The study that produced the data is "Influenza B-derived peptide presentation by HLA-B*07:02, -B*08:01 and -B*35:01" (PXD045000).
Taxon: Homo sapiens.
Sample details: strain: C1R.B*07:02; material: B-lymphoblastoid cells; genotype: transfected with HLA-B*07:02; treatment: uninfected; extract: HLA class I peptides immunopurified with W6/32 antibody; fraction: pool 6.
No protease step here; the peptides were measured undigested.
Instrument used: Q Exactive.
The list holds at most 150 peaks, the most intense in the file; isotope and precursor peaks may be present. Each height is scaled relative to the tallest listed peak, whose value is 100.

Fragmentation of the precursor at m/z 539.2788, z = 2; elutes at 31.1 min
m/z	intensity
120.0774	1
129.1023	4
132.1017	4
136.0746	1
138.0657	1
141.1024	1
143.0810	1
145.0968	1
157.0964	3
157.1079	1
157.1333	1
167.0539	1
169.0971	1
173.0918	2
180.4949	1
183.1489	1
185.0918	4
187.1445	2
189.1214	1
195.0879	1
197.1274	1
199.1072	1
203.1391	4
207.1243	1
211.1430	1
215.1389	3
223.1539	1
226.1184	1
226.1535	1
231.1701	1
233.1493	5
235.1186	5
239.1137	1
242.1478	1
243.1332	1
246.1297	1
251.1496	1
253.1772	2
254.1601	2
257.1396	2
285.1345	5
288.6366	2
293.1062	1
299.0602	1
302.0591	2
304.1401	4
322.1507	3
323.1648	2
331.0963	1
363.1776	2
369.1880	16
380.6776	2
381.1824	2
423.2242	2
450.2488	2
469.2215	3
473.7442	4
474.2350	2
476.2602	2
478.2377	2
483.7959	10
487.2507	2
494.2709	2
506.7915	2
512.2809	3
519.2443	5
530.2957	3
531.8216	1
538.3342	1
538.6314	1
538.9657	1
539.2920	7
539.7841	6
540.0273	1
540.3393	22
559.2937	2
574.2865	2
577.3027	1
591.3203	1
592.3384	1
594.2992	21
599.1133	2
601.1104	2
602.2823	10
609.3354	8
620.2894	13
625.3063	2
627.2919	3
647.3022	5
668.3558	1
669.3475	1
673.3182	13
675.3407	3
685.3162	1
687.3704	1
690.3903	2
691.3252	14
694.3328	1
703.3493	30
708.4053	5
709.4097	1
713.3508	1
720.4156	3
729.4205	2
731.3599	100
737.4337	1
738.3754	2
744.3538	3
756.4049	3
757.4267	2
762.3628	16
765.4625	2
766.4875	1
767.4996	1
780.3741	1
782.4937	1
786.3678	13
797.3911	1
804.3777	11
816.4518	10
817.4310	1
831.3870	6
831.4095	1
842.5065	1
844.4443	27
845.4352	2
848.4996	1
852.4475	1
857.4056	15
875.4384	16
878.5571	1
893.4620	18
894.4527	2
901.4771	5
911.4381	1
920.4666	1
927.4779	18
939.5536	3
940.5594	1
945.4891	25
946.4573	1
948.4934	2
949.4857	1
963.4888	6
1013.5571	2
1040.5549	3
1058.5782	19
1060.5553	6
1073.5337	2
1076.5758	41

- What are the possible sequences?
  SPHFPHTAAL 99%

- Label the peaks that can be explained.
  132.1017 = y1, 157.0964 = a2, 185.0918 = b2, 203.1391 = y2, 304.1401 = b3-H2O, 322.1507 = b3, 469.2215 = b4, 494.2709 = y5-H2O, 512.2809 = y5, 591.3203 = y6-H2O, 609.3354 = y6, 685.3162 = b6-H2O, 756.4049 = y7, 786.3678 = b7-H2O, 804.3777 = b7, 857.4056 = b8-H2O, 893.4620 = y8, 946.4573 = b9

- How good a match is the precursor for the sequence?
  Referenced to the computed m/z of 539.2774, the error is +2.5 ppm.